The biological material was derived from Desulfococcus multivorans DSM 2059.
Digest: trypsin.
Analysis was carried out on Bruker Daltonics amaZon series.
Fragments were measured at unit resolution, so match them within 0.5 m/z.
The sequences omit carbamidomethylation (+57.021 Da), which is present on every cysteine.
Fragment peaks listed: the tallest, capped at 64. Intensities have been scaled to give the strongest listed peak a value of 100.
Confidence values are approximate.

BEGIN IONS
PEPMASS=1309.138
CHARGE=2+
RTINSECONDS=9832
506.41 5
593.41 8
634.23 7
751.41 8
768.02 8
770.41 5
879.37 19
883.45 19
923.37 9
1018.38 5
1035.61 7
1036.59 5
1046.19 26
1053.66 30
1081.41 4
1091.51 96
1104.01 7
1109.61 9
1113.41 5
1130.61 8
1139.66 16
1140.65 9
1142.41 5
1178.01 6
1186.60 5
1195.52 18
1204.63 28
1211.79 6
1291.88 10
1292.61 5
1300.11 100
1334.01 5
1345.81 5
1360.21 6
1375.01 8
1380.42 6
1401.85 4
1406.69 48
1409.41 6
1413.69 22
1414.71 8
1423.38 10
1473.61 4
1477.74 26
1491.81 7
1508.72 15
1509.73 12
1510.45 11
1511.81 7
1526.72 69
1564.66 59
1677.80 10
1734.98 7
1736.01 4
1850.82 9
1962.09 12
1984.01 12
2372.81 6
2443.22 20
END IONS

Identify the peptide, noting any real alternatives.
NLIADQIDGLSASDLPDNMEQMAR, 99%

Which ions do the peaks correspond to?
y5 634.23
b7-17 751.41
y7 879.37
b8 883.45
b9-17 923.37
b10-18 1035.61
y19^2 1046.19
b10 1053.66
y9 1091.51
b11 1140.65
y22^2 1195.52
y10 1204.63
b12 1211.79
parent-18^2 1300.11
y12 1406.69
b14 1413.69
b14 13C 1414.71
y13 1477.74
b15-18 1508.72
b15-18 13C 1509.73
b15 1526.72
y14 1564.66
y15 1677.80
y16 1734.98
y16 13C 1736.01
b19 1984.01
b23 2443.22